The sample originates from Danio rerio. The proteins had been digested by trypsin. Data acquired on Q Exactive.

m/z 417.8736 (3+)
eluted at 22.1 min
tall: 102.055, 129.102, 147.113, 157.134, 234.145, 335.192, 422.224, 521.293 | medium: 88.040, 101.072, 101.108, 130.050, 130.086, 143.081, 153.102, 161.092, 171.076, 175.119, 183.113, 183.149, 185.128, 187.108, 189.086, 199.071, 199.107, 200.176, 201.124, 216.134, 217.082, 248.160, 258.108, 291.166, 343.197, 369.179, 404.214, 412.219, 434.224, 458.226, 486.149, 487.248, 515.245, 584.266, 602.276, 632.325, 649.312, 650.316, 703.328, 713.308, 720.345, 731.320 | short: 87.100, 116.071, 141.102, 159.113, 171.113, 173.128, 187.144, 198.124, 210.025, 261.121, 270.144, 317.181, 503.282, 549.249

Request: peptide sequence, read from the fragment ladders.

For precursor m/z 417.8736 and charge 3+: neutral mass 1250.599 Da.

y-ion ladder, read starting at the C-terminus, from H2O plus a proton (19.018):
y1 147.113: +128.095 = K
y2 234.145: +87.032 = S
y3 335.192: +101.047 = T
y4 422.224: +87.032 = S
y5 521.293: +99.069 = V
Step from the last y ion to MH+: 730.31 = an open gap

With a proton (1.007) as the starting point, the b ladder from the N-terminus reads:
b? 343.197: +342.190 = a gap (could be R + W, in either order)
b? 458.226: +115.029 = D
b? 515.245: +57.019 = G
b? 602.276: +87.031 = S
b? 731.320: +129.044 = E

Partial sequence: <gap 342.190>DGSEVSTSK.

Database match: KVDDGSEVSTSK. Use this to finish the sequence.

Gap 342.190 -> KVD (342.190)
Calculated mass 1250.599 Da; observed 1250.599 Da.

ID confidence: 99%
Peak assignments: immonium D (88.040), a1 (101.108), immonium E (102.055), y1-18 (129.102), y1-17 (130.086), y1 (147.113), internal-VS-28 (159.113), internal-ST-28 (161.092), internal-ST-18 (171.076), internal-VS (187.108), internal-ST (189.086), internal-SE-18 (199.071), a2 (200.176), y2-18 (216.134), internal-SE (217.082), y2 (234.145), y3-18 (317.181), y3 (335.192), b3 (343.197), y4-18 (404.214), y4 (422.224), b4 (458.226), a5 (487.248), y5-18 (503.282), b5 (515.245), y5 (521.293), b6-18 (584.266), b6 (602.276), y6-18 (632.325), a7 (703.328), b7-18 (713.308), y7-17 (720.345), b7 (731.320)